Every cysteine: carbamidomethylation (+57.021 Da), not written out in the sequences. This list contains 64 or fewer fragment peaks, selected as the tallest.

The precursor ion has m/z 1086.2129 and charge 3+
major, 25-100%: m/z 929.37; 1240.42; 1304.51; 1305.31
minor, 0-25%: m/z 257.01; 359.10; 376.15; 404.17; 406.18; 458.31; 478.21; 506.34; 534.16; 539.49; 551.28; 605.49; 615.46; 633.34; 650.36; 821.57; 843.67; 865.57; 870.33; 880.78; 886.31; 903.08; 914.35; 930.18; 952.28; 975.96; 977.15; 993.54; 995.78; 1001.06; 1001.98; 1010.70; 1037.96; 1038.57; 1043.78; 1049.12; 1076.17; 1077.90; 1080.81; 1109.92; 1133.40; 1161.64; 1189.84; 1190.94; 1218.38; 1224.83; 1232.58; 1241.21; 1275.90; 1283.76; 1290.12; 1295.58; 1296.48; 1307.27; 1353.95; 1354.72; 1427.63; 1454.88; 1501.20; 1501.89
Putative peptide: AGQFFVGATLNMYPGPKGDRQNYEGLGQIK (90%)
Mods: none; Formula: C146H222N40O43S; Precursor error: +1.0 ppm; Share of listed intensity explained: 50%; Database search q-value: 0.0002; Order not fixed by the main ion series: A1-G2, P14-E24, G25-K30
Ion assignments: 615.46 [y6], 929.37 [y17++], 1010.70 [y18++], 1076.17 [y19++], 1133.40 [y20++], 1189.84 [y21++], 1240.42 [y22++], 1275.90 [y23++], 1304.51 [y24++], 1353.95 [y25++], 1427.63 [y26++], 952.28 [y26+++], 1001.06 [y27+++], 1043.78 [y28+++], 257.01 [b3], 404.17 [b4], 551.28 [b5], 650.36 [b6], 534.16 [b5-NH3], 633.34 [b6-NH3]

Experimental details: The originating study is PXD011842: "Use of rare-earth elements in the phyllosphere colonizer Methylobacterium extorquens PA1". Biological source: Methylorubrum extorquens PA1. Sample conditions: strain: PA1; material: bacterial cells. Digestion enzyme: trypsin. Fragment spectra were generated by HCD and measured on Orbitrap Fusion. Fragment masses are of low resolution, good to about 0.5 m/z.